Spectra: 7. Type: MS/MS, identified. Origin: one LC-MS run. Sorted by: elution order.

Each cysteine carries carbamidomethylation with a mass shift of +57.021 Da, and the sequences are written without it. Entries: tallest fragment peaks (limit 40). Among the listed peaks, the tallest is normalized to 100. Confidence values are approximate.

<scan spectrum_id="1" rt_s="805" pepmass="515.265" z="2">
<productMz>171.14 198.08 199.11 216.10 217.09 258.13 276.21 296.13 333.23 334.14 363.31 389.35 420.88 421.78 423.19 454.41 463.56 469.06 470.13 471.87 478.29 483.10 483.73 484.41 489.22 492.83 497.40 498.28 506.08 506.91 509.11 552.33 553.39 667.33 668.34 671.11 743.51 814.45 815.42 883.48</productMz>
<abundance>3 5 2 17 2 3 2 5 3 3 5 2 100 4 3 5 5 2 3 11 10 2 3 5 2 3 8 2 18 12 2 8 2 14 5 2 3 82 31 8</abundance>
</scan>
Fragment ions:
* 276.21 = y2 +EK
* 389.35 = y3 +L
* 552.33 = y4 +Y
* 667.33 = y5 +D
* 814.45 = y6 +F
* 471.87 = y7(2+) +K
* 216.10 = b2 +SK
* 363.31 = b3 +F
* 478.29 = b4 +D
* 883.48 = b7 +YLE
* 258.13 = y2-18
* 198.08 = b2-18
* 506.08 = prec-18(2+)
* 553.39 = y4 M+1
* 668.34 = y5 M+1
* 815.42 = y6 M+1
Shortlist:
1. SKFDYLEK (secure, 99%)
Modified residues: none | Monoisotopic mass: 1028.5179 Da | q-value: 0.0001 | Measured neutral mass: 1028.515 Da

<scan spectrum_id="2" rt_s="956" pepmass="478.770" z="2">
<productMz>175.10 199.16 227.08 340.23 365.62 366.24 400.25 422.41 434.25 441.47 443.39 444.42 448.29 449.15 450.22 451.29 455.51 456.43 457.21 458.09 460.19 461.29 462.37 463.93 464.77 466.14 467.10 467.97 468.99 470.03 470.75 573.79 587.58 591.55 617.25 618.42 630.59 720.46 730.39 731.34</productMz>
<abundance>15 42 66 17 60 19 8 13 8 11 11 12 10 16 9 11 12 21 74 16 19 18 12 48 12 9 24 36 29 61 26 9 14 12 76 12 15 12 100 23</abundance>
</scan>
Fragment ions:
* 175.10 = y1 +R
* 400.25 = y3 +PQ
* 457.21 = y4 +G
* 617.25 = y5 +C
* 730.39 = y6 +I
* 365.62 = y6(2+)
* 422.41 = y7(2+) +L
* 227.08 = b2 +IL
* 340.23 = b3 +I
* 199.16 = a2
* 470.03 = prec-18(2+)
* 458.09 = y4 M+1
* 618.42 = y5 M+1
* 731.34 = y6 M+1
Shortlist:
1. ILICGPQR (secure, 99%)
Modified residues: only the fixed ones | Monoisotopic mass: 955.5273 Da | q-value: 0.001 | Measured neutral mass: 955.525 Da

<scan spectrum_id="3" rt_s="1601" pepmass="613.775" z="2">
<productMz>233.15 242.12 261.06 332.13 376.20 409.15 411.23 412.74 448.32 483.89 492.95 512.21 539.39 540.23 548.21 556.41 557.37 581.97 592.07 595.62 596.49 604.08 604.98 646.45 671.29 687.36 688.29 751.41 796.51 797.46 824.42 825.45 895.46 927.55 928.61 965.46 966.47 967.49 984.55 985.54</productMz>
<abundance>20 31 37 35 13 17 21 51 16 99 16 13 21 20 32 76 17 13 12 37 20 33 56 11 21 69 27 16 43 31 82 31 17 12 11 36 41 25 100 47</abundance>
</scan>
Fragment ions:
* 409.15 = y3 +FSR
* 556.41 = y4 +F
* 687.36 = y5 +M
* 824.42 = y6 +H
* 412.74 = y6(2+)
* 895.46 = y7 +A
* 448.32 = y7(2+)
* 966.47 = y8 +A
* 483.89 = y8(2+)
* 548.21 = y9(2+) +E
* 261.06 = b2 +ME
* 332.13 = b3 +A
* 671.29 = b6 +AHM
* 965.46 = b8 +FF
* 233.15 = a2
* 512.21 = a5
* 539.39 = y4-17 or y9-18(2+)
* 604.98 = prec-18(2+)
* 557.37 = y4 M+1
* 688.29 = y5 M+1
* 825.45 = y6 M+1
* 967.49 = y8 M+1
Shortlist:
1. MEAAHMFFSR (secure, 99%)
Modified residues: none | Monoisotopic mass: 1225.5372 Da | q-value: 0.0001 | Measured neutral mass: 1225.535 Da

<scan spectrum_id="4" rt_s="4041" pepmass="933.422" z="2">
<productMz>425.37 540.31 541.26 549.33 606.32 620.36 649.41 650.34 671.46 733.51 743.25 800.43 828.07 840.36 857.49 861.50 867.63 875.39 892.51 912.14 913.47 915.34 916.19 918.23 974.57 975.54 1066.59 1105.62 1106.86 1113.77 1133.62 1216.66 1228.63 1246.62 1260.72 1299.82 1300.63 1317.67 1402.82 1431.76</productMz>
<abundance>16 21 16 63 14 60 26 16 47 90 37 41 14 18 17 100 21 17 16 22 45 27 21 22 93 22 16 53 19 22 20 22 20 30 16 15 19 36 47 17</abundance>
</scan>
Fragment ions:
* 549.33 = y4
* 620.36 = y5 +A
* 733.51 = y6 +L
* 861.50 = y7 +Q
* 974.57 = y8 +L
* 1105.62 = y9 +M
* 892.51 = b8
* 1133.62 = b10 +LQ
* 1246.62 = b11 +L
* 1317.67 = b12 +A
* 1431.76 = b13 +N
* 875.39 = b8-17
* 1228.63 = b11-18
* 1300.63 = b12-17
* 975.54 = y8 M+1
Shortlist:
1. ENDSSDLMLQLANEMR (probable, 90%)
Modified residues: none | Monoisotopic mass: 1864.8295 Da | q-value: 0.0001 | Measured neutral mass: 1864.829 Da

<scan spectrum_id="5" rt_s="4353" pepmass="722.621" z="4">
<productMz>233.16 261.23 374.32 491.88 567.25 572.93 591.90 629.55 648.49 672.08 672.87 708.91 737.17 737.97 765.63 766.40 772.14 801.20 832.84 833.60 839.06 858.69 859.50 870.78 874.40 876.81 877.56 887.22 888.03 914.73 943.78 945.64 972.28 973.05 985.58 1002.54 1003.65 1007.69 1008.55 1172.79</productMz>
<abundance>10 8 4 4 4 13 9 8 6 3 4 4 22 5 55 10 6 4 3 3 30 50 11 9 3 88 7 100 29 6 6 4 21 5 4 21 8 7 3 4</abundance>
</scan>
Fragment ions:
* 737.17 = y12(2+)
* 765.63 = y13(2+) +G
* 858.69 = y14(2+) +W
* 572.93 = y14(3+)
* 887.22 = y15(2+) +G
* 591.90 = y15(3+)
* 943.78 = y16(2+) +L
* 629.55 = y16(3+)
* 972.28 = y17(2+) +G
* 648.49 = y17(3+)
* 1007.69 = y18(2+) +A
* 839.06 = y23(3+)
* 876.81 = y24(3+) +I
* 261.23 = b2 +FL
* 374.32 = b3 +I
* 874.40 = b8
* 945.64 = b9 +A
* 1002.54 = b10 +G
* 1172.79 = b12 +LG
* 985.58 = b10-17
* 233.16 = a2
* 870.78 = y24-18(3+) or y24-17(3+)
* 1003.65 = b10 M+1
Shortlist:
1. FLINSGELAGLGWGPLWHASSDFERK (probable, 90%)
Modified residues: none | Monoisotopic mass: 2886.4453 Da | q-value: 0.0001 | Measured neutral mass: 2886.455 Da

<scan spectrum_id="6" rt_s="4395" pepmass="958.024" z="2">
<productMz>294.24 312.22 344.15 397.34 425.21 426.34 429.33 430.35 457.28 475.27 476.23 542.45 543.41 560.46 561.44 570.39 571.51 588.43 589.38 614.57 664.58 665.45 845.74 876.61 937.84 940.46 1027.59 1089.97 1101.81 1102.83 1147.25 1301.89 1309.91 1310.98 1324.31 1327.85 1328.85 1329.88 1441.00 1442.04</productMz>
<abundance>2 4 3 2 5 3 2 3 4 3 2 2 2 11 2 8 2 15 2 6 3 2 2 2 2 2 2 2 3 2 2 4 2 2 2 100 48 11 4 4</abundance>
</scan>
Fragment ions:
* 614.57 = y5
* 1101.81 = y10
* 1327.85 = y12 +PE
* 664.58 = y12(2+)
* 1441.00 = y13 +I
* 876.61 = y16(2+) +PTL
* 475.27 = b4
* 588.43 = b5 +I
* 1301.89 = b12
* 1027.59 = y9-17
* 1309.91 = y12-18
* 344.15 = b3-18
* 457.28 = b4-18
* 570.39 = b5-18
* 560.46 = a5
* 571.51 = b5-18 M+1
* 589.38 = b5 M+1
* 1102.83 = y10 M+1
* 1310.98 = y12-18 M+1
* 1328.85 = y12 M+1
Shortlist:
1. YPTLIPEGSDLDLLLQK (probable, 90%)
Modified residues: none | Monoisotopic mass: 1914.0350 Da | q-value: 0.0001 | Measured neutral mass: 1914.033 Da

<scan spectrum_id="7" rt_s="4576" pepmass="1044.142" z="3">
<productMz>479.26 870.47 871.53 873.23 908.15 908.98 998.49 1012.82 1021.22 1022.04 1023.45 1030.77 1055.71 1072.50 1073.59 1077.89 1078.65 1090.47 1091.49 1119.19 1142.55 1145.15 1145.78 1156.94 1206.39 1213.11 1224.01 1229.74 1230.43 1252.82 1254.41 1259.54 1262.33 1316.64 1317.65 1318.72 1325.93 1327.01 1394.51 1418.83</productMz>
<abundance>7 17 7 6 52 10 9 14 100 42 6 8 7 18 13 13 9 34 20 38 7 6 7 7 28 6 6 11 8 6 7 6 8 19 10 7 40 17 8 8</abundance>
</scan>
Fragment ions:
* 479.26 = y4
* 870.47 = y7 +YVE
* 998.49 = y8 +Q
* 908.15 = y15(2+)
* 1021.22 = y17(2+) +PE
* 1077.89 = y18(2+) +L
* 1394.51 = y24(2+)
* 1090.47 = b11
* 1316.64 = b13 +PE
* 1262.33 = b23(2+)
* 1072.50 = b11-18
* 871.53 = y7 M+1
* 1073.59 = b11-18 M+1
* 1091.49 = b11 M+1
* 1317.65 = b13 M+1
Shortlist:
1. ASGQIGDFNSLPEPDQDTFLQYVEGCSR (probable, 90%)
Modified residues: only the fixed ones | Monoisotopic mass: 3129.3986 Da | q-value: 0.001 | Measured neutral mass: 3129.404 Da

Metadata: Sample species: Trypanosoma brucei brucei TREU927. Reduction (TCEP), alkylation (iodoacetamide), Lys-C and trypsin digestion, Sep-Pak tC18 cleanup; LC-MS/MS on LTQ Orbitrap Elite, 120,000 resolution MS1, ion trap fragmentation. The proteins were cleaved with trypsin. The measurements were made on LTQ Orbitrap Elite. Fragment m/z values are accurate only to about 0.5.